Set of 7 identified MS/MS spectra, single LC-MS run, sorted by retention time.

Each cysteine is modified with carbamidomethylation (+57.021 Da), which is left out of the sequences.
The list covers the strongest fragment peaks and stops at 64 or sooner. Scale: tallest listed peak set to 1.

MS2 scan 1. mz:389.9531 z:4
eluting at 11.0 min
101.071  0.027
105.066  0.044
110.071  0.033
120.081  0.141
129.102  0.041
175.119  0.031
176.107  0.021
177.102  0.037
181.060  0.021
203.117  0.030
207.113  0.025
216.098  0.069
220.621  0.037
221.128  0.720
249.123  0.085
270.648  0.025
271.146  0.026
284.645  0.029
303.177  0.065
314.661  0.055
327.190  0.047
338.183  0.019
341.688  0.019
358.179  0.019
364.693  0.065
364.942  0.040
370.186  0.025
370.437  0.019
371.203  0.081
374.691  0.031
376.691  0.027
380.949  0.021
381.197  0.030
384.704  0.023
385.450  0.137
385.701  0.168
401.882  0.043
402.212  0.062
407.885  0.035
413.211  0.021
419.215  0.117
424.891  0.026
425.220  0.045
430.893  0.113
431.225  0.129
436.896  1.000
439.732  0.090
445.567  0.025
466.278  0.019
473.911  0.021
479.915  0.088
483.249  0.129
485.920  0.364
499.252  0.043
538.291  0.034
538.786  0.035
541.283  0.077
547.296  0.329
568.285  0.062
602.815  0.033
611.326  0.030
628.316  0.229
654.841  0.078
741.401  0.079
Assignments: y1 175.12, y2 303.18, y3++ 220.62, y4 541.28, y4++ 271.15, y5 628.32, y5++ 314.66, y6 741.40, y6++ 371.20, y7++ 439.73, y8++ 483.25, y9++ 547.30, y10++ 611.33, y10+++ 407.89, y11++ 654.84, y11+++ 436.90, y12+++ 485.92, y12++++ 364.69, b2 249.12, y9-H2O++ 538.29, y9-NH3++ 538.79, y10-NH3++ 602.82, a2 221.13, prec-H2O++++ 385.45, prec-NH3++++ 385.70, SQ internal 216.10, SHL internal 338.18, SQKS internal 431.23, KSHL internal 466.28, immonium Q 101.07, immonium H 110.07, immonium F 120.08, y12++++ isotope 364.94
Interpretation: TFSQKSHLSTHQR (prob. 0.99)
Formula: C66H105N23O21 | Neutral mass: 1555.783 Da | Order taken from the database: none

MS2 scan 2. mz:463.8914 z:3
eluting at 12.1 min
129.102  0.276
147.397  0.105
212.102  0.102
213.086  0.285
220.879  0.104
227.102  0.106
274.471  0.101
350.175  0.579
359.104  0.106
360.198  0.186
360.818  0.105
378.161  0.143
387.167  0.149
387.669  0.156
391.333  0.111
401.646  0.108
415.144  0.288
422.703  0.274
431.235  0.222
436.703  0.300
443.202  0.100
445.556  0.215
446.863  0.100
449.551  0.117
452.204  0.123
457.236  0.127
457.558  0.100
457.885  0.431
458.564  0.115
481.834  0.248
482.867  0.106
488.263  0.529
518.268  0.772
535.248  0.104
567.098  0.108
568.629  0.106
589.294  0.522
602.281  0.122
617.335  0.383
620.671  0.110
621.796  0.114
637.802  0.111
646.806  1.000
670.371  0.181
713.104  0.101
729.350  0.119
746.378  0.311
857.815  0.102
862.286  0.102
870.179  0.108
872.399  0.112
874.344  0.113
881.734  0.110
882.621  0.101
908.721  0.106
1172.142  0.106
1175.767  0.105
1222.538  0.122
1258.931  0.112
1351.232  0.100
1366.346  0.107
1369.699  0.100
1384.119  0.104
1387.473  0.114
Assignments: y3 360.20, y4 431.24, y5 518.27, y6 617.34, y7 746.38, y9++ 488.26, y11++ 589.29, y12++ 646.81, b2 213.09, b4 415.14, b7++ 387.17, b8 872.40, b8++ 436.70, y7-NH3 729.35, y12-H2O++ 637.80, b7-H2O++ 378.16, prec-H2O+++ 457.89
Interpretation: PDSDTKEVSAANR (prob. 0.99)
Formula: C55H92N18O24 | Neutral mass: 1388.652 Da | Order taken from the database: S3-D4, T5-K6, A11-R13

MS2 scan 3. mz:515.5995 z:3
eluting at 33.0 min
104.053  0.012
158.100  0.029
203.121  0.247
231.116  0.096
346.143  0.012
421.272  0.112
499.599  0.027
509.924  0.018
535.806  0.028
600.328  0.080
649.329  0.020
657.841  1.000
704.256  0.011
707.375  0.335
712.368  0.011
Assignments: y7++ 421.27, y9++ 535.81, y10++ 600.33, y11++ 657.84, y12++ 707.38, b2 231.12, b3 346.14, b6 704.26, y11-NH3++ 649.33, a2 203.12, prec-NH3+++ 509.92, immonium M 104.05
Interpretation: MVDENDIRALNVR (prob. 0.90)
Formula: C63H109N21O22S | Neutral mass: 1543.777 Da | Order taken from the database: N5-D6, I7-R13

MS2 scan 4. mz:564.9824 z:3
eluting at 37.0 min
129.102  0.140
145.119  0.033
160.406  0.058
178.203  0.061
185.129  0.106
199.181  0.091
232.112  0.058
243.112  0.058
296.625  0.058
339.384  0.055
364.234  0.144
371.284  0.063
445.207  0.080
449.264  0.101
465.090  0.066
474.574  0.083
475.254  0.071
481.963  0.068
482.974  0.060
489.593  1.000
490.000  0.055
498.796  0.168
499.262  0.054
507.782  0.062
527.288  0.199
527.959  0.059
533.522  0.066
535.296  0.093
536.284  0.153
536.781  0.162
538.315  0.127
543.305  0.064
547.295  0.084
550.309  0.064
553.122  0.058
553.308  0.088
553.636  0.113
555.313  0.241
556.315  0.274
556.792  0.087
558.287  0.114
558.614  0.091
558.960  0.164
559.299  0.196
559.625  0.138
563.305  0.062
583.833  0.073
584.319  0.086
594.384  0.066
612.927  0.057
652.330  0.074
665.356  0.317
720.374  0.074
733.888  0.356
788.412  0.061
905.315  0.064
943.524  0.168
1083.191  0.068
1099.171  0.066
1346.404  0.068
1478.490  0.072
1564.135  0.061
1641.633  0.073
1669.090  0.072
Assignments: y9++ 583.83, y10++ 665.36, y11++ 733.89, y11+++ 489.59, b3 364.23, b4 527.29, y4-H2O 547.30, b9-NH3++ 556.32, a2 199.18, prec-NH3+++ 559.30
Interpretation: LLHYLARNFYNLR (prob. 0.90)
Formula: C80H121N23O18 | Neutral mass: 1691.925 Da | Order taken from the database: L5-R13

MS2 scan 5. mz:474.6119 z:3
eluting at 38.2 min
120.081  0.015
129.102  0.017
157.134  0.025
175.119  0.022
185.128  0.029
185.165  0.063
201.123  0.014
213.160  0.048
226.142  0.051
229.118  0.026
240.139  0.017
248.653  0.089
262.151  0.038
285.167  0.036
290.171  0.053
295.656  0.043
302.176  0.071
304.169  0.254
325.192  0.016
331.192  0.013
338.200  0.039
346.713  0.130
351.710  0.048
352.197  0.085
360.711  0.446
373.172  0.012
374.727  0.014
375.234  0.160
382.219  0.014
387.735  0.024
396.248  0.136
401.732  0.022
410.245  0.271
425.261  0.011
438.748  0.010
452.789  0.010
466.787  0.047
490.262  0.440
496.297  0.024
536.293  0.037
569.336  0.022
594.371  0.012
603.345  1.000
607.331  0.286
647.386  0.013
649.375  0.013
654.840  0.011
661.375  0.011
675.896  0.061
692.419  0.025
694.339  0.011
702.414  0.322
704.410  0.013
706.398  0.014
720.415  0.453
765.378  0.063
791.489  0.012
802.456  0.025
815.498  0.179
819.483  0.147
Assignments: y1 175.12, y2 262.15, y3 375.23, y4 490.26, y5 603.35, y5++ 302.18, y6 702.41, y6++ 351.71, y7 815.50, y10++ 569.34, y11++ 647.39, y12++ 675.90, b3 285.17, b4 382.22, b5++ 240.14, b6 607.33, b6++ 304.17, b7 720.42, b7++ 360.71, b8 819.48, b8++ 410.25, b9++ 466.79, b6-NH3++ 295.66, b7-NH3++ 352.20, b8-NH3 802.46, b8-NH3++ 401.73, a7 692.42, a8 791.49, LV-CO internal 185.17, LS internal 201.12, LV internal 213.16, LD internal 229.12
Interpretation: AGRPPQLVLDLSR (prob. 0.99)
Formula: C62H108N20O18 | Neutral mass: 1420.814 Da | Order taken from the database: none

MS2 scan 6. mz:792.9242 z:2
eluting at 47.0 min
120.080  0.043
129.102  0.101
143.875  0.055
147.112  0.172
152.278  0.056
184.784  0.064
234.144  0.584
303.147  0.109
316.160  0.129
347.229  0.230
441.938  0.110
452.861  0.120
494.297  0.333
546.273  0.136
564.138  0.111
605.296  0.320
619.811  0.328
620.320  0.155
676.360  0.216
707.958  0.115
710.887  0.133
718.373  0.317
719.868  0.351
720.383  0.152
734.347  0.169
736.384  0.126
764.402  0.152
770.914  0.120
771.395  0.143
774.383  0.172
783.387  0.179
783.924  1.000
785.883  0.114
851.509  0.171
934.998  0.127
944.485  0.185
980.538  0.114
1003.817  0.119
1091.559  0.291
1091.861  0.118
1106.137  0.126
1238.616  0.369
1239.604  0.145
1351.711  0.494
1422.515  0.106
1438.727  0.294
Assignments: y1 147.11, y2 234.14, y3 347.23, y4 494.30, y7 851.51, y8 980.54, y12++ 736.38, b5 605.30, b6 734.35, b8 944.49, b9 1091.56, b9++ 546.27, b10 1238.62, b10++ 619.81, b11 1351.71, b11++ 676.36, b12 1438.73, b12++ 719.87, y1-H2O 129.10, b3-H2O 316.16, prec-H2O++ 783.92, immonium F 120.08
Interpretation: LGYRDEPLFFLSK (prob. 0.99)
Formula: C76H113N17O20 | Neutral mass: 1583.834 Da | Order taken from the database: G2-D5, P7-L8

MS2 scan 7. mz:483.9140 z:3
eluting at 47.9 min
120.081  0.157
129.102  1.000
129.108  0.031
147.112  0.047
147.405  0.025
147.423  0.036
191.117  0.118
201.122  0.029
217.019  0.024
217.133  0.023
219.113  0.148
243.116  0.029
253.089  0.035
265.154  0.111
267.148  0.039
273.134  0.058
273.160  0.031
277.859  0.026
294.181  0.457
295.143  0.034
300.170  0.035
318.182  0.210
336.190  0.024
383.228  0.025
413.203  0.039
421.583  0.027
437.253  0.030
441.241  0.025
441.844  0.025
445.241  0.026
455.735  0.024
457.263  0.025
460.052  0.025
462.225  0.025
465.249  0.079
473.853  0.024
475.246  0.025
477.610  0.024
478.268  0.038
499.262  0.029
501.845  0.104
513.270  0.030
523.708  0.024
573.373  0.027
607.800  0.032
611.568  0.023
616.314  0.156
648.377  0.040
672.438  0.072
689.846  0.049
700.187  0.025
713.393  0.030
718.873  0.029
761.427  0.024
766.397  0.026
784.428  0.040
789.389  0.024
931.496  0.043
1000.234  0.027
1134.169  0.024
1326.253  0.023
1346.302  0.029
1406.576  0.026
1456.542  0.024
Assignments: y1 147.11, y4 499.26, y6 713.39, y7 784.43, y8 931.50, y10++ 616.31, y11++ 689.85, b2 219.11, y1-H2O 129.10, y2-NH3 267.15, y10-NH3++ 607.80, a2 191.12, immonium F 120.08
Interpretation: AFNWFATLTNHK (prob. 0.99)
Formula: C69H96N18O17 | Neutral mass: 1448.720 Da | Order taken from the database: N3-W4, T7-L8, T9-H11

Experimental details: Experimental condition: run type: standard. Fragmentation technique: HCD. Sample: chemically synthesised peptides.